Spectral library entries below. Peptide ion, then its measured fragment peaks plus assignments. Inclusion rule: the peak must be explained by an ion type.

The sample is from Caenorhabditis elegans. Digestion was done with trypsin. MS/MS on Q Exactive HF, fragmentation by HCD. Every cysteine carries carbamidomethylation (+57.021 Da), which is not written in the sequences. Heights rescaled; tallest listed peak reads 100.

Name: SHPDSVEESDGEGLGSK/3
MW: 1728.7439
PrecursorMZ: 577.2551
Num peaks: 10
129.102 95 y1-H2O+
147.113 33 y1+
225.098 100 b2+
291.165 85 y3+
461.273 37 y5+
605.265 48 b6-H2O+
623.272 31 b6+
647.339 95 y7+
762.368 40 y8+
849.399 49 y9+
Reliability: secure, 99%

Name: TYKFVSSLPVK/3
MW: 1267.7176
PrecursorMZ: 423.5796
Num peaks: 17
120.081 10 immonium F
129.102 61 y1-H2O+
130.086 19 y1-NH3+
136.076 7 immonium Y
147.113 33 y1+
169.134 27 int. PV-CO
172.121 22 y3++
197.128 20 int. PV
237.123 50 a2+
246.181 8 y2+
265.118 10 b2+
292.164 7 int. YK
343.234 100 y3+
456.317 7 y4+
540.280 12 b4+
543.348 7 y5+
630.380 26 y6+
Reliability: secure, 99%